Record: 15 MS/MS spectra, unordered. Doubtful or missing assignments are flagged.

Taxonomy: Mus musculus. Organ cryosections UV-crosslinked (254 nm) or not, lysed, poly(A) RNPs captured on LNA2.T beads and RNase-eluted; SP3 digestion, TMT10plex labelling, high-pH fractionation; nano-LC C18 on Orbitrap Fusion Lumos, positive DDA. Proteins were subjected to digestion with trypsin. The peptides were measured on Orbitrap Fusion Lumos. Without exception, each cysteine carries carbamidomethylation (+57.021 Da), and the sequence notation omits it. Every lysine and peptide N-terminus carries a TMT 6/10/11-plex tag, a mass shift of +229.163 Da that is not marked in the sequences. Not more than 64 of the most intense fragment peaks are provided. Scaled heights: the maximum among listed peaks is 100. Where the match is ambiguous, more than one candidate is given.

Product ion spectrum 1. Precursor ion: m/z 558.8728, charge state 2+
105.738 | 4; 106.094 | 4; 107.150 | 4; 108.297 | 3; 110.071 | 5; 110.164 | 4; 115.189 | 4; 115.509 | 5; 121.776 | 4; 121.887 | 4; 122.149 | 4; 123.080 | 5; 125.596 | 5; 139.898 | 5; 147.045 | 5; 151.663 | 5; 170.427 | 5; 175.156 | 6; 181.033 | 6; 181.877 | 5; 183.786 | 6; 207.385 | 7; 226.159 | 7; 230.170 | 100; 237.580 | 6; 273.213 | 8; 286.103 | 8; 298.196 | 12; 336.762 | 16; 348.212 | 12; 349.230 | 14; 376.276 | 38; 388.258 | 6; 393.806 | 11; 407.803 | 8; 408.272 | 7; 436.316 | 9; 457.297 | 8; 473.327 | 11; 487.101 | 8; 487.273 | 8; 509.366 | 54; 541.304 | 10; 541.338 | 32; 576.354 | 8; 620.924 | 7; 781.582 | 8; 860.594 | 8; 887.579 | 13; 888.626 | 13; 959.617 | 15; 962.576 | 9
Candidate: no reliable match

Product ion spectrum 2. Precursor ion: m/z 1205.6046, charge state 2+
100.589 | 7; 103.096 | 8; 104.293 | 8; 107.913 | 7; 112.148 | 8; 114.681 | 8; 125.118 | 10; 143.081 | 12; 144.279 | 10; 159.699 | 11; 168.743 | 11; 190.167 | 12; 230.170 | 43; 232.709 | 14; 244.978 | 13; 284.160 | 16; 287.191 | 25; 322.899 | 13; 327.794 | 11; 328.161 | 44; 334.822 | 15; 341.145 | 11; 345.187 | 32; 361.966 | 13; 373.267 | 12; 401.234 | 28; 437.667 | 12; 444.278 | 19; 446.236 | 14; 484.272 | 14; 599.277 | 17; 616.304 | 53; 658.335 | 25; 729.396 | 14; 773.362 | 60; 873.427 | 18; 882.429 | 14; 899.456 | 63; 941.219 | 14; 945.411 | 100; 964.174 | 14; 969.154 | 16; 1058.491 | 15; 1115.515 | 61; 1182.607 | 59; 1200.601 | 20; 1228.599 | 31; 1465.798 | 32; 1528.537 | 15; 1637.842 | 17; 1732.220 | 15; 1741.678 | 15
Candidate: none found

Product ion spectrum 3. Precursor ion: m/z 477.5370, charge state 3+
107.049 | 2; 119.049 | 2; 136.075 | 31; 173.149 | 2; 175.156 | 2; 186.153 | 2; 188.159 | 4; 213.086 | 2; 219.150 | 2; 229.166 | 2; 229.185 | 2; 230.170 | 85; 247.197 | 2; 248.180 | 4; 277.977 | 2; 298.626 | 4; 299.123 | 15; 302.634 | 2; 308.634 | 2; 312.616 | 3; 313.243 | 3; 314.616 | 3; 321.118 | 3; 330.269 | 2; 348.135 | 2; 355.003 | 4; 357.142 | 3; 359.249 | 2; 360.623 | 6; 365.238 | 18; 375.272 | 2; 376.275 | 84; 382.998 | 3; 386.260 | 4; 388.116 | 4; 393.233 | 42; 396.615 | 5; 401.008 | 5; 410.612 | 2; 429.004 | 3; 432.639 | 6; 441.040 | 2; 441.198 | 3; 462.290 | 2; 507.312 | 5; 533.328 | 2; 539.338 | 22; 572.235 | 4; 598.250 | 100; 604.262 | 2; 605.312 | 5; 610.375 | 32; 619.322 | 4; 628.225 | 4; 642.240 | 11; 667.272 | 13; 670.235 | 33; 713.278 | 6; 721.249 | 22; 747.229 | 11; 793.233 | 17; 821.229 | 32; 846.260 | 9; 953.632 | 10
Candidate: not identified

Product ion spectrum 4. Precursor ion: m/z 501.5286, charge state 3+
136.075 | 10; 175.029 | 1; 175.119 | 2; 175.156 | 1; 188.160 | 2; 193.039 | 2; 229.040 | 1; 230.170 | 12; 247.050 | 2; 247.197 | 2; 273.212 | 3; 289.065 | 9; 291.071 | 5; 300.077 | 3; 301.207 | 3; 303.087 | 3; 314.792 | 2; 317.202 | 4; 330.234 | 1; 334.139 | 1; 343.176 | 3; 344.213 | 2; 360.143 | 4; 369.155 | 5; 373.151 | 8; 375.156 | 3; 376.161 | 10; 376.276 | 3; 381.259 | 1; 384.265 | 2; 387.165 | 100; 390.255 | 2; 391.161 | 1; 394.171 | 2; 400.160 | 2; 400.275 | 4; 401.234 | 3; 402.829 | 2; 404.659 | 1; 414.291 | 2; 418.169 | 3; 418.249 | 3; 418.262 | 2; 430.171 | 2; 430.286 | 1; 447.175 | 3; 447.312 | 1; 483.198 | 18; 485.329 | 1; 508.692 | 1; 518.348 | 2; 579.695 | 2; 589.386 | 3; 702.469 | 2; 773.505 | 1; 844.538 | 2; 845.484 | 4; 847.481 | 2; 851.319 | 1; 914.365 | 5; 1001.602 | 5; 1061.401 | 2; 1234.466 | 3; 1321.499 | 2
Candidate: unidentified

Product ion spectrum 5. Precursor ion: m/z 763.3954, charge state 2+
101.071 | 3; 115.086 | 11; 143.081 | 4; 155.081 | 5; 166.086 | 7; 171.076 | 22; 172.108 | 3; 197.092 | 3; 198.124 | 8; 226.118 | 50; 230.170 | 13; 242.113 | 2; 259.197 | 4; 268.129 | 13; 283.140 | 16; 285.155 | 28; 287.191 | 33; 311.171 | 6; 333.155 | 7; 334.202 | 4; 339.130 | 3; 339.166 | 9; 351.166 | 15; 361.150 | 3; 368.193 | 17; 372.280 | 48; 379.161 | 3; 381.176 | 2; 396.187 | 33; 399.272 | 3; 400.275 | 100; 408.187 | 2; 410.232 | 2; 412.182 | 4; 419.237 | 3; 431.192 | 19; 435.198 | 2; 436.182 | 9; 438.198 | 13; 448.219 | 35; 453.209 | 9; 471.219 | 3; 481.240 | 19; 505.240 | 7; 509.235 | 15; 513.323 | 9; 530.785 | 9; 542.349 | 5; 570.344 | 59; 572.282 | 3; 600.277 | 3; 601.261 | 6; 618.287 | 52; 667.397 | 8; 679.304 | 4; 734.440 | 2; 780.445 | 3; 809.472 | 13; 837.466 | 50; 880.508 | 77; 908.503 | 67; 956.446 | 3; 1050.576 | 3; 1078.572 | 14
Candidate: no reliable match

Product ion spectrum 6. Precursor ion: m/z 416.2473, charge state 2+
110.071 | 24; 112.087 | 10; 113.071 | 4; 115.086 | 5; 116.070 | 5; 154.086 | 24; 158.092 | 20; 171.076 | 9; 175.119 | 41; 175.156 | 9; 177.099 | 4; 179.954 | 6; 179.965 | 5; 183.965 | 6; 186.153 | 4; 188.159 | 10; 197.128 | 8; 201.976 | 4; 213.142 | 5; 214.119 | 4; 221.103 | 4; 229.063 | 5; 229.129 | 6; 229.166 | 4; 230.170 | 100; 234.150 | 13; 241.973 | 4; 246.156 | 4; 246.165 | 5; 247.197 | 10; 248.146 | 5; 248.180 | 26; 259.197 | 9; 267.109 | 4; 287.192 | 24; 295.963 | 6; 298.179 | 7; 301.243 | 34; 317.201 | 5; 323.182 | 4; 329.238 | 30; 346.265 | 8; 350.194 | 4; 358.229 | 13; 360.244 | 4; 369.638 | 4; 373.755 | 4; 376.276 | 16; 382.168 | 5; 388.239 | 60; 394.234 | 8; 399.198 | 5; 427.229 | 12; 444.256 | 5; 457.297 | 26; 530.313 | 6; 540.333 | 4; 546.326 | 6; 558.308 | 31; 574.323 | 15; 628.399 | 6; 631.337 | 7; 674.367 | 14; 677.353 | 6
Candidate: no peptide assigned

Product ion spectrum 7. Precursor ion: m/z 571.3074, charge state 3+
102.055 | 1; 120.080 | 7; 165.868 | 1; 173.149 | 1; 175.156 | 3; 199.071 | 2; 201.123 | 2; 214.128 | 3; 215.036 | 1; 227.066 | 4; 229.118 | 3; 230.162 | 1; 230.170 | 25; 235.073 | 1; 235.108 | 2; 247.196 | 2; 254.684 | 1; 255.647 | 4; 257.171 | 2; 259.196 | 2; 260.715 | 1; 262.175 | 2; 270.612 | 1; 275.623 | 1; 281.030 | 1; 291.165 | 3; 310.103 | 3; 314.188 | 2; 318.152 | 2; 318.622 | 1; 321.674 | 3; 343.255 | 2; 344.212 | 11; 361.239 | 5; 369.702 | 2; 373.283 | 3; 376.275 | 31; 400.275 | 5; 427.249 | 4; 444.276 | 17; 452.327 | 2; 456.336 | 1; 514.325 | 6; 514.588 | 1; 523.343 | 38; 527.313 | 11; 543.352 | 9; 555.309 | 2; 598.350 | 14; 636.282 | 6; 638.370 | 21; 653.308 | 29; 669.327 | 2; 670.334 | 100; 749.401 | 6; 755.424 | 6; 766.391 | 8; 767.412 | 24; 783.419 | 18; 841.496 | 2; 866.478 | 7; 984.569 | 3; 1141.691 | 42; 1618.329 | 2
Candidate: not identified

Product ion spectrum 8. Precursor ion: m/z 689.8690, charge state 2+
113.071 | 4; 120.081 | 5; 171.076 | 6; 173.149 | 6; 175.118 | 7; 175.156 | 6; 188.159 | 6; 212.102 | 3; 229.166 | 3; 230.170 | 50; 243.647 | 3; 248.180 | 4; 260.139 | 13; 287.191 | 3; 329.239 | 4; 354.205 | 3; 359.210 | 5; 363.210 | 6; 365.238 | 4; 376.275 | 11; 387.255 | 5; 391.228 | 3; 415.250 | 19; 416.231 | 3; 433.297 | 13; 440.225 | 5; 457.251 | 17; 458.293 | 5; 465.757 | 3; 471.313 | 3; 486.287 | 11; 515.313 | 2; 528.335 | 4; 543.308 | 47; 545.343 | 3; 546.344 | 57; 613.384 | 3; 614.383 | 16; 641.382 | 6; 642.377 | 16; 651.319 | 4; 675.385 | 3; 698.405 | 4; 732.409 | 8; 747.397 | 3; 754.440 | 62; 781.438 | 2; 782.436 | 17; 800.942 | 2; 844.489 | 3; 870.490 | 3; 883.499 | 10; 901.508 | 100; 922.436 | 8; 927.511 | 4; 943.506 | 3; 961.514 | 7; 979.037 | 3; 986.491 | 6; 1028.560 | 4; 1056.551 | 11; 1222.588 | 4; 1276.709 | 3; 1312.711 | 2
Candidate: unidentified

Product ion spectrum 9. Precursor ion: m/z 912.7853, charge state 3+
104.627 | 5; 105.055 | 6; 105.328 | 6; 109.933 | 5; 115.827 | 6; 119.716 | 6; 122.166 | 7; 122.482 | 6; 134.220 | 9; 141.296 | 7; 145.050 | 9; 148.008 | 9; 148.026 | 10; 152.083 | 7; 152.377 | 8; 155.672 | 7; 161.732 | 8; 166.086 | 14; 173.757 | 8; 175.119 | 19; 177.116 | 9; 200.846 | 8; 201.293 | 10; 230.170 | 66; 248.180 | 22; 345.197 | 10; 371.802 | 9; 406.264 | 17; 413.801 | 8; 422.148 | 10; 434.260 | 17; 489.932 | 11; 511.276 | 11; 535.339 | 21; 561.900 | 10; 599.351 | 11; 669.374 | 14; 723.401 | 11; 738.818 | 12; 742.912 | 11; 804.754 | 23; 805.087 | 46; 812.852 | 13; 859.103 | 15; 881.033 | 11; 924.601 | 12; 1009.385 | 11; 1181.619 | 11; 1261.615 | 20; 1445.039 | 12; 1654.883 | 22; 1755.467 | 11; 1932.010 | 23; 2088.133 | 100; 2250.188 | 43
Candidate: no reliable match

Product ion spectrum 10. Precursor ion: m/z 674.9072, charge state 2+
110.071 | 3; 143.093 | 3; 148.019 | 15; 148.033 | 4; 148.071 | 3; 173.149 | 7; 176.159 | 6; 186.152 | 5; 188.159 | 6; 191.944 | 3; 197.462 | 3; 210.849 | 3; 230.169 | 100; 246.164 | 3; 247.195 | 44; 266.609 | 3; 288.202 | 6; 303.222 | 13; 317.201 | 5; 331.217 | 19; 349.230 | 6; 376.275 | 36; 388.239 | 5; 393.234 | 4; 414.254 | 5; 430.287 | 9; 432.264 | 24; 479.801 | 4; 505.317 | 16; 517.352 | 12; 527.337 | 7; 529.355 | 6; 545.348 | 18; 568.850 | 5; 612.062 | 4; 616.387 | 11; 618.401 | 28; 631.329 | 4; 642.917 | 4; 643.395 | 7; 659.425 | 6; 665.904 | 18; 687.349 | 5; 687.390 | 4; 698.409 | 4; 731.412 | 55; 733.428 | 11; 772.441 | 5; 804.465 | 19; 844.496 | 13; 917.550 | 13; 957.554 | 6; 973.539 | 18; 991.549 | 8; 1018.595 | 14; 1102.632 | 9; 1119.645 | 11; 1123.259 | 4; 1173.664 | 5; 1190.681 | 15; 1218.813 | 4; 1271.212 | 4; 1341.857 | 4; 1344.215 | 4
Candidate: VTVSDIEK (55%) or TVVSDIEK (25%) or another sequence or form (20%)
These differ by one swap of neighbours.
Ion assignments under the best match: y1 at 376.28 | y2 at 505.32 | y3 at 618.40 | y4 at 733.43 | b2 at 430.29 | b3 at 529.36 | b4 at 616.39 | b5 at 731.41 | b6 at 844.50 | b7 at 973.54 | precursor-H2O 2+ at 665.90 | tag ion at 230.17

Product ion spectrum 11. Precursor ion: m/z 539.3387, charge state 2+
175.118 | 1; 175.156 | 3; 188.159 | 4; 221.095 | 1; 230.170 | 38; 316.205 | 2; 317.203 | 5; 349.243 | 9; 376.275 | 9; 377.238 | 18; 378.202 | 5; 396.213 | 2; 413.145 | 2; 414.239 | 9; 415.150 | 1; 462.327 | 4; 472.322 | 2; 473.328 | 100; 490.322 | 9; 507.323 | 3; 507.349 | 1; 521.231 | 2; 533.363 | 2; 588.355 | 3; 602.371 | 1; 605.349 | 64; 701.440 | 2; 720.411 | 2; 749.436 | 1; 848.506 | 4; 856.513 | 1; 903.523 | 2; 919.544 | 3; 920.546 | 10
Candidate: no confident match

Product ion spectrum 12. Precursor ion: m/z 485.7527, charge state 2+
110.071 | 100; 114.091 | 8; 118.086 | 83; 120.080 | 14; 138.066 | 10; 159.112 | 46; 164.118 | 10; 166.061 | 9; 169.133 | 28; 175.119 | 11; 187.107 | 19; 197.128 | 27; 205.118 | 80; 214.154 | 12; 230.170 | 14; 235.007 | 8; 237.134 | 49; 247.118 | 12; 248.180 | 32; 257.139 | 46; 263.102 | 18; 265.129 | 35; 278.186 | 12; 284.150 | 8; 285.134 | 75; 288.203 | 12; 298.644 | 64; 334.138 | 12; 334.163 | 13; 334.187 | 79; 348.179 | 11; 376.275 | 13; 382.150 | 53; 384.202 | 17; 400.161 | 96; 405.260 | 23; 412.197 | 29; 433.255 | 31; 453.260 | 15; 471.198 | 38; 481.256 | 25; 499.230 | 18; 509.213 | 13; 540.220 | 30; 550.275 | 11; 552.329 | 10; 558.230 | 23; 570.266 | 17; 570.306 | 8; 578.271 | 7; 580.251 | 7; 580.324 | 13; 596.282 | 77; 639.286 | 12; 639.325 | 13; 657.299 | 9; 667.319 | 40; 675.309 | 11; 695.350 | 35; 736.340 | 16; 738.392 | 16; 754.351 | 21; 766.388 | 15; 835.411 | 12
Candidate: unknown

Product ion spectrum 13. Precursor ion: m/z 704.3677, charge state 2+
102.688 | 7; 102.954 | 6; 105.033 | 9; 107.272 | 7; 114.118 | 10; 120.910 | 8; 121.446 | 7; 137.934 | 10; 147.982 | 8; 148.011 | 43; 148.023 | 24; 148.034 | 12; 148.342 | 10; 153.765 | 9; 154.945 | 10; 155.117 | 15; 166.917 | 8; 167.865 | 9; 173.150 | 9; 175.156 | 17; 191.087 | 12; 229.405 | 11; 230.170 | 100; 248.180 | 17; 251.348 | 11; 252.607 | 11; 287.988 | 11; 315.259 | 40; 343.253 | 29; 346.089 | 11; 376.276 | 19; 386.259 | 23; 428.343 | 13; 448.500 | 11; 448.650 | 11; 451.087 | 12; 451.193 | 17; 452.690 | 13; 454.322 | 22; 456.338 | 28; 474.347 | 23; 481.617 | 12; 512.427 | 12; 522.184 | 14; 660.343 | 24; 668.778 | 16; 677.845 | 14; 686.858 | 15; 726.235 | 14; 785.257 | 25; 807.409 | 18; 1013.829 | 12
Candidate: unknown

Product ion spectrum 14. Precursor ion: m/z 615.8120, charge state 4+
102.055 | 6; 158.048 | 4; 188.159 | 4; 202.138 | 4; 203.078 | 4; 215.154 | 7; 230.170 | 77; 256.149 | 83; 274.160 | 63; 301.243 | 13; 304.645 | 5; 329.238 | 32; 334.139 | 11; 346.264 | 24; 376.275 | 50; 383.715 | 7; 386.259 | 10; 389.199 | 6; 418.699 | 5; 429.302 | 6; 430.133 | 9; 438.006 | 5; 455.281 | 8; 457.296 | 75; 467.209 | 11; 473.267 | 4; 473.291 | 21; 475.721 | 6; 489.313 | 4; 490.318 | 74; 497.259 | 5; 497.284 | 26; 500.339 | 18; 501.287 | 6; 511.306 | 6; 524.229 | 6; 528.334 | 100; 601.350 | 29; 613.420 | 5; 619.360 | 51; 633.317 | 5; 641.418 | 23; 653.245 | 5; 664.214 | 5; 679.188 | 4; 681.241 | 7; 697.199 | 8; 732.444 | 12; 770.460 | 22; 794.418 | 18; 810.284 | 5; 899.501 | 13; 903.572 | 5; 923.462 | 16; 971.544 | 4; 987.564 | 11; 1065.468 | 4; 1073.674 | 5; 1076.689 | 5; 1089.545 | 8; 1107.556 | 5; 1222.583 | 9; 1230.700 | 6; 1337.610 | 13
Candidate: unknown

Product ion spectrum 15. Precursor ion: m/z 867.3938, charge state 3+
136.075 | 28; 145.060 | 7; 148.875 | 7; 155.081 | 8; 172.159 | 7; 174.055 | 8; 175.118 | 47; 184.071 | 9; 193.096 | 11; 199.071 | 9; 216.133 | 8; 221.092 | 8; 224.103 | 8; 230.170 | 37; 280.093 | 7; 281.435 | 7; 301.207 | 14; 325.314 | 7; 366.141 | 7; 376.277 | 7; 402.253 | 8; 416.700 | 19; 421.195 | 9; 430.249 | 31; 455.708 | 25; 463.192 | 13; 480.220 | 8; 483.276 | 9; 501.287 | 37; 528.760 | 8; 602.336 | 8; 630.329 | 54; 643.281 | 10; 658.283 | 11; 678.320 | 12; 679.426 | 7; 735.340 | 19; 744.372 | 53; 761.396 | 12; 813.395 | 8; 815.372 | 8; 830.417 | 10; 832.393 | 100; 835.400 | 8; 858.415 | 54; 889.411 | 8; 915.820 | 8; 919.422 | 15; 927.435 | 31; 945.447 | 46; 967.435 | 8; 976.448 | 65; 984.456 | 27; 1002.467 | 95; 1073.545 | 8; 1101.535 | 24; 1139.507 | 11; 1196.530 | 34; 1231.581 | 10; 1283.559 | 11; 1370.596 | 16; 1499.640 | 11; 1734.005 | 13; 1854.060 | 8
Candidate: no reliable match